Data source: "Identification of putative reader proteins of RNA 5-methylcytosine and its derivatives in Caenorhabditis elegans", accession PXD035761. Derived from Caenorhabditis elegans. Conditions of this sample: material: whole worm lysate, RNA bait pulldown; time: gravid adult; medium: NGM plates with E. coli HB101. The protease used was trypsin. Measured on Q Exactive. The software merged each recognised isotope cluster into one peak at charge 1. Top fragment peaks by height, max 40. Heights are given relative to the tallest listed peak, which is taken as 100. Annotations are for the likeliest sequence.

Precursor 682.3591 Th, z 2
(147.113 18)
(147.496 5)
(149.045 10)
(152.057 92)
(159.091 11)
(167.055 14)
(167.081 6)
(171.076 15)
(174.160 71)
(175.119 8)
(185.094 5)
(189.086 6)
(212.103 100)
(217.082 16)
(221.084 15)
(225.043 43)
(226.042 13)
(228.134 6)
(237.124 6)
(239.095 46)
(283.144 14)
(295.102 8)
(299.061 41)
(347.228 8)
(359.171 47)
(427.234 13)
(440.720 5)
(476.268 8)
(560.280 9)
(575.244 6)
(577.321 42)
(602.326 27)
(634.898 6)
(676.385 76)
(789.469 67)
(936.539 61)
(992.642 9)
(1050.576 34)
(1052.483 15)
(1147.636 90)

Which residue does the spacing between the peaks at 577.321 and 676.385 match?
The observed gap, 99.064, agrees with the residue mass of valine (V), 99.068.

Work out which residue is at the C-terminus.
K, lysine.

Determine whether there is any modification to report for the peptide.
No modification to report.

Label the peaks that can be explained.
y1: 147.113
y3: 347.228
y4: 476.268
y5: 577.321
y6: 676.385
y7: 789.469
y8: 936.539
y9: 1050.576
y10: 1147.636
b2: 217.082
b5: 575.244
a2: 189.086
int(PNF): 359.171

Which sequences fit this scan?
TDPNFIVTETVK
Confidence in the match: confident

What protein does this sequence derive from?
DUF4806 domain-containing protein (C28C12.12, Q95QT5), residues 333 to 344.

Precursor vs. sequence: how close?
Since the calculated m/z is 682.3588, the error works out to +0.4 ppm.

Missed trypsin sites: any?
Count: 0.